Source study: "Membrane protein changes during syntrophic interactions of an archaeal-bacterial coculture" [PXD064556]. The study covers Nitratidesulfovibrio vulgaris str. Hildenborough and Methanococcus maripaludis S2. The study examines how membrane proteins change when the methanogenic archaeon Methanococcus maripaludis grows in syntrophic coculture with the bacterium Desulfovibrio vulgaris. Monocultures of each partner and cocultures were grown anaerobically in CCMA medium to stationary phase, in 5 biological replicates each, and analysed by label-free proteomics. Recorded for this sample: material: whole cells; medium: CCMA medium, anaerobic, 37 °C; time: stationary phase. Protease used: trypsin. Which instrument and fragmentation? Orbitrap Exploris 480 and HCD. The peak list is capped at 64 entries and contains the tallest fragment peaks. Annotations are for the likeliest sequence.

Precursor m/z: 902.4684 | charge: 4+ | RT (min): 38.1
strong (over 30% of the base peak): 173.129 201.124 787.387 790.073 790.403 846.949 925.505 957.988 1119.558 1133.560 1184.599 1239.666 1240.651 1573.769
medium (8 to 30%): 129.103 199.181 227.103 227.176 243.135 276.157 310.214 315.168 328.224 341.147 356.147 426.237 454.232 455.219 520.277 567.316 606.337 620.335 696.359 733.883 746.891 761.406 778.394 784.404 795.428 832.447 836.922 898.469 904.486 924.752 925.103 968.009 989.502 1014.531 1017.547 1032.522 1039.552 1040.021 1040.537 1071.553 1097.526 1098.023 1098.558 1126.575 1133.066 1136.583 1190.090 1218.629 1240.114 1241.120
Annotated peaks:
787.387 → y14^2+
790.403 → b14^2+
173.129 → a2
957.988 → y17^2+
1239.666 → b11
1184.599 → y21^2+
790.073 → y21^3+
1573.769 → y14
201.124 → b2
1119.558 → y10
846.949 → b15^2+
341.147 → int NPE
836.922 → y15^2+
454.232 → int INPE
315.168 → b3
227.103 → int PE
356.147 → int PEE
1017.547 → b18^2+
832.447 → y7
696.359 → int PENIIE
968.009 → b17^2+
455.219 → int EVPE
620.335 → b11^2+
129.103 → y1-H2O
1071.553 → y19^2+
199.181 → int II-CO
567.316 → int PENII
243.135 → int EI
227.176 → int II
426.237 → b8-NH3^2+
1014.531 → y18^2+
276.157 → y2
1032.522 → y9
1126.575 → b10
1218.629 → y11
761.406 → y6
Proposed peptides: {"SINPEKKAEEIPENIIEVPEEVSEAAEKVEEK": "90%"}
Calculated monoisotopic mass: 3605.8200 Da
Precursor error: +6.8 ppm
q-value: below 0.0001
Protein: Uncharacterized protein (MMP0373, Q6M098)
Neutral mass: 3605.844 Da